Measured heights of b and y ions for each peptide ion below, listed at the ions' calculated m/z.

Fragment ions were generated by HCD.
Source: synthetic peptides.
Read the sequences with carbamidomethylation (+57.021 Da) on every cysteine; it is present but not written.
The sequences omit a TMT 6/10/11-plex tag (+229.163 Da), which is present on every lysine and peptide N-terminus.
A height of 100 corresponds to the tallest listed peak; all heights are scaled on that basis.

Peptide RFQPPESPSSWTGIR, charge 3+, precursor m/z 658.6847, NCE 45
[
175.12 : 100% = y1,
193.64 : 27% = b1^2+,
267.17 : 9% = b2^2+,
288.20 : 7% = y2,
331.20 : 27% = b3^2+,
379.73 : 40% = b4^2+,
386.27 : 26% = b1,
428.26 : 16% = b5^2+,
446.27 : 17% = y4,
492.78 : 23% = b6^2+,
533.34 : 44% = b2,
536.29 : 10% = b7^2+,
584.82 : 2% = b8^2+,
628.34 : 6% = b9^2+,
632.35 : 13% = y5,
661.40 : 25% = b3,
671.85 : 3% = b10^2+,
719.38 : 24% = y6,
758.45 : 2% = b4,
806.42 : 33% = y7,
903.47 : 34% = y8,
984.55 : 11% = b6,
990.50 : 22% = y9,
1071.58 : 6% = b7,
1119.54 : 7% = y10,
1216.60 : 12% = y11,
1313.65 : 6% = y12
]

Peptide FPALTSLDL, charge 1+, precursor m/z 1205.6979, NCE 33
[
247.13 : 2% = y2,
360.21 : 1% = y3,
377.24 : 100% = b1,
474.29 : 9% = b2,
545.33 : 49% = b3,
548.29 : 3% = y5,
658.41 : 52% = b4,
661.38 : 2% = y6,
759.46 : 35% = b5,
829.47 : 22% = y8,
846.49 : 27% = b6,
959.58 : 13% = b7,
1074.60 : 36% = b8
]

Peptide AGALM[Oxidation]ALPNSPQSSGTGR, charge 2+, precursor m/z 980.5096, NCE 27
[
175.12 : 6% = y1,
232.14 : 5% = y2,
301.21 : 27% = b1,
333.19 : 1% = y3,
358.23 : 10% = b2,
390.21 : 8% = y4,
429.27 : 30% = b3,
477.24 : 8% = y5,
542.35 : 35% = b4,
544.26 : 2% = y11^2+,
564.27 : 6% = y6,
689.39 : 19% = b5,
692.33 : 2% = y7,
760.42 : 26% = b6,
789.38 : 18% = y8,
873.51 : 88% = b7,
876.42 : 8% = y9,
990.46 : 4% = y10,
1084.60 : 5% = b9,
1087.51 : 100% = y11,
1171.63 : 6% = b10,
1200.60 : 13% = y12,
1271.63 : 10% = y13,
1418.67 : 4% = y14,
1531.75 : 3% = y15
]

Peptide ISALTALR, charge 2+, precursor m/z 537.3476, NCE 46
[
175.12 : 100% = y1,
288.20 : 9% = y2,
343.25 : 27% = b1,
359.24 : 9% = y3,
430.29 : 34% = b2,
460.29 : 7% = y4,
501.32 : 80% = b3,
573.37 : 5% = y5,
614.41 : 55% = b4,
644.41 : 6% = y6,
715.46 : 35% = b5,
731.44 : 22% = y7,
786.49 : 9% = b6
]

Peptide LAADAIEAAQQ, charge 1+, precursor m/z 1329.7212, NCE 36
[
147.08 : 1% = y1,
343.25 : 27% = b1,
414.29 : 29% = b2,
485.33 : 14% = b3,
600.36 : 100% = b4,
671.39 : 64% = b5,
784.48 : 27% = b6,
913.52 : 37% = b7,
984.56 : 19% = b8,
1055.59 : 6% = b9,
1183.65 : 1% = b10
]

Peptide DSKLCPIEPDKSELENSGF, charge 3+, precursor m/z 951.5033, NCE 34
[
166.09 : 12% = y1,
223.11 : 8% = y2,
310.14 : 4% = y3,
345.20 : 21% = b1,
395.25 : 11% = b3^2+,
424.18 : 2% = y4,
432.23 : 3% = b2,
451.79 : 20% = b4^2+,
531.80 : 100% = b5^2+,
553.23 : 1% = y5,
580.33 : 21% = b6^2+,
636.87 : 50% = b7^2+,
666.31 : 1% = y6,
701.39 : 77% = b8^2+,
726.36 : 2% = y11^2+,
749.92 : 1% = b9^2+,
789.49 : 7% = b3,
807.43 : 16% = b10^2+,
895.95 : 1% = y14^2+,
902.57 : 6% = b4,
986.06 : 2% = b11^2+,
1029.58 : 5% = b12^2+,
1062.60 : 9% = b5,
1094.10 : 6% = b13^2+,
1150.64 : 2% = b14^2+,
1215.16 : 4% = b15^2+,
1239.64 : 9% = y9,
1254.66 : 2% = y18^2+,
1272.19 : 2% = b16^2+,
1354.67 : 1% = y10,
1401.78 : 7% = b8,
1451.72 : 17% = y11,
1580.76 : 4% = y12,
1613.86 : 2% = b10,
1790.90 : 3% = y14
]

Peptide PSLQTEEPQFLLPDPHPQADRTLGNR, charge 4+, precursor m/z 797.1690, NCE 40
[
175.12 : 7% = y1,
346.18 : 1% = y3,
358.71 : 1% = y6^2+,
414.26 : 7% = b2,
454.57 : 1% = y12^3+,
459.27 : 2% = y4,
527.34 : 12% = b3,
560.32 : 4% = y5,
564.30 : 21% = y10^2+,
632.83 : 5% = y11^2+,
655.40 : 20% = b4,
681.36 : 100% = y12^2+,
716.42 : 5% = y6,
756.45 : 10% = b5,
787.40 : 8% = y14^2+,
843.94 : 2% = y15^2+,
844.43 : 3% = y22^3+,
885.49 : 22% = b6,
900.48 : 2% = y16^2+,
974.01 : 2% = y17^2+,
1014.53 : 44% = b7,
1086.57 : 2% = y19^2+,
1111.58 : 10% = b8,
1127.59 : 4% = y10,
1239.64 : 6% = b9,
1361.70 : 1% = y12
]

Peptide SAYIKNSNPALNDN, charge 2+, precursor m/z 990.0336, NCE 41
[
133.06 : 2% = y1,
248.09 : 4% = y2,
317.20 : 19% = b1,
362.13 : 4% = y3,
388.24 : 25% = b2,
475.21 : 1% = y4,
551.30 : 38% = b3,
611.86 : 17% = b7^2+,
643.30 : 3% = y6,
664.39 : 18% = b4,
668.88 : 100% = b8^2+,
717.41 : 20% = b9^2+,
752.93 : 17% = b10^2+,
809.47 : 2% = b11^2+,
866.49 : 3% = b12^2+,
1021.64 : 5% = b5,
1135.69 : 5% = b6,
1222.72 : 2% = b7,
1336.76 : 6% = b8
]

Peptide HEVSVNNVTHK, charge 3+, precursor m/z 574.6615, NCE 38
[
257.17 : 58% = y2^2+,
307.69 : 26% = y3^2+,
341.69 : 53% = b4^2+,
357.23 : 9% = y4^2+,
367.23 : 25% = b1,
376.28 : 100% = y1,
391.22 : 7% = b5^2+,
448.25 : 48% = b6^2+,
496.27 : 36% = b2,
505.27 : 30% = b7^2+,
513.33 : 97% = y2,
595.34 : 38% = b3,
614.38 : 88% = y3,
682.37 : 49% = b4,
713.45 : 13% = y4,
781.44 : 28% = b5,
827.49 : 9% = y5,
895.48 : 34% = b6,
941.54 : 8% = y6,
1009.53 : 25% = b7
]

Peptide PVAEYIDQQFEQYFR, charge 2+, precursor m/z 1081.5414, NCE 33
[
175.12 : 42% = y1,
322.19 : 7% = y2,
426.29 : 69% = b2,
485.25 : 12% = y3,
497.33 : 54% = b3,
613.31 : 43% = y4,
626.37 : 74% = b4,
742.35 : 9% = y5,
789.43 : 50% = b5,
889.42 : 10% = y6,
902.52 : 36% = b6,
1017.55 : 100% = b7,
1145.54 : 94% = y8,
1260.56 : 24% = y9,
1273.66 : 12% = b9,
1373.65 : 19% = y10,
1420.73 : 6% = b10,
1536.71 : 11% = y11,
1549.77 : 7% = b11,
1665.75 : 7% = y12,
1736.79 : 9% = y13
]